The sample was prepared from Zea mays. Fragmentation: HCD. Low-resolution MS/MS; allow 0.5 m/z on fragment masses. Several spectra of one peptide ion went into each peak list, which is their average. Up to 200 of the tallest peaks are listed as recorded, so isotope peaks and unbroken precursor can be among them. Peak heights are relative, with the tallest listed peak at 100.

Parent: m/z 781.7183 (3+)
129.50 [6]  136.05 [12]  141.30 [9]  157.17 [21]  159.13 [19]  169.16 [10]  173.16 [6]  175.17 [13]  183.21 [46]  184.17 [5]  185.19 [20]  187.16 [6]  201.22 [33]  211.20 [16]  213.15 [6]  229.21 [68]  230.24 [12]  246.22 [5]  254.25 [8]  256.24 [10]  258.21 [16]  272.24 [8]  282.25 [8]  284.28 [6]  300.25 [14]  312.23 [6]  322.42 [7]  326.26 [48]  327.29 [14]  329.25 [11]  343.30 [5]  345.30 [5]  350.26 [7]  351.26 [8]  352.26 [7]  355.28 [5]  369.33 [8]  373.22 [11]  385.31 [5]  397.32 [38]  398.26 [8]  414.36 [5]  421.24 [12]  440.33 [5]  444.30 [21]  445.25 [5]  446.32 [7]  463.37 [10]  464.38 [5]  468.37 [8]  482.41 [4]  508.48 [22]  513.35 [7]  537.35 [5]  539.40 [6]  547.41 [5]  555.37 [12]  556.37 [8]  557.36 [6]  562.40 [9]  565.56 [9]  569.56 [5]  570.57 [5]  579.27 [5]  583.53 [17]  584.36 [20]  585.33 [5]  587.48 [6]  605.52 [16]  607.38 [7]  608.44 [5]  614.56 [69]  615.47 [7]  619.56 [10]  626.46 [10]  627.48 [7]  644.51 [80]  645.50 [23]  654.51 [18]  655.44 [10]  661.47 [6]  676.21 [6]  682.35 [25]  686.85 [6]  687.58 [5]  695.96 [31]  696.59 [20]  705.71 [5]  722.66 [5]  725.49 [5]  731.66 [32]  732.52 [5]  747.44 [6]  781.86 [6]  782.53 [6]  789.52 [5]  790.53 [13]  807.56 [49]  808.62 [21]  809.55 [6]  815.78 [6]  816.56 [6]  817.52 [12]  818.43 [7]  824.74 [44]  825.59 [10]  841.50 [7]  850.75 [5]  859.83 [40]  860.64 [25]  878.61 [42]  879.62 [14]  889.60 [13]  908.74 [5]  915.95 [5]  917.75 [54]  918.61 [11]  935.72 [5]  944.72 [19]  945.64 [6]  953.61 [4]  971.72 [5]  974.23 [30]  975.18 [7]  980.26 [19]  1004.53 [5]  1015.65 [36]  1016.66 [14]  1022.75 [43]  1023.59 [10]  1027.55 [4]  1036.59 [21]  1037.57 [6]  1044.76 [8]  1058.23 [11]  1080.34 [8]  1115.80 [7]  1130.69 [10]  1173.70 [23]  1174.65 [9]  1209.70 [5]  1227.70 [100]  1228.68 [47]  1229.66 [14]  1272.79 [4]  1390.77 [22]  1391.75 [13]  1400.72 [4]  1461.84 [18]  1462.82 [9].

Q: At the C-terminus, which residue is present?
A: R = arginine.

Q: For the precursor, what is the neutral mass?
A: 2342.133 Da = 3 × (m/z − 1.00728).

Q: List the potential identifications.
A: LDAPLDAWAYPDHAYPTTVAR (almost certain)

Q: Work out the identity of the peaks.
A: [(1227.70, "y11"), (644.51, "y6"), (614.56, "y11 2+"), (229.21, "b2"), (917.75, "y16 2+"), (807.56, "y7"), (1228.68, "y11 isotope"), (824.74, "y14 2+"), (1022.75, "y18 2+"), (878.61, "y8"), (859.83, "y15 2+"), (397.32, "b4"), (1015.65, "y9"), (201.22, "a2"), (731.66, "y13 2+"), (695.96, "y12 2+"), (974.23, "y17 2+"), (682.35, "y18 3+"), (645.50, "y6 isotope"), (1390.77, "y12"), (508.48, "y9 2+"), (157.17, "y1-H2O"), (808.62, "y7 isotope"), (159.13, "imm(W)"), (1461.84, "y13"), (211.20, "b2-H2O"), (605.52, "y11-H2O 2+"), (1016.66, "y9 isotope"), (879.62, "y8 isotope"), (300.25, "b3"), (1391.75, "y12 isotope"), (790.53, "y7-NH3"), (175.17, "y1"), (136.05, "imm(Y)"), (1058.23, "y19 2+"), (626.46, "y6-H2O"), (1130.69, "y10"), (1462.82, "y13 isotope"), (272.24, "a3"), (282.25, "b3-H2O"), (398.26, "b4 isotope"), (1115.80, "y20 2+"), (446.32, "y4"), (345.30, "y3"), (547.41, "y5"), (1209.70, "y11-H2O"), (789.52, "y7-H2O"), (246.22, "y2"), (953.61, "b9")]

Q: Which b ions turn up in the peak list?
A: b2, b3, b4 and b9.

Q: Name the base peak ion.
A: For m/z 1227.70, the assignment is y11: the last 11 residues (PDHAYPTTVAR), charge 1+.

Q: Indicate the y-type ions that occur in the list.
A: y1, y2, y3, y4, y5, y6, y7, y8, y9, y10, y11, y12, y13, y14, y15, y16, y17, y18, y19 and y20.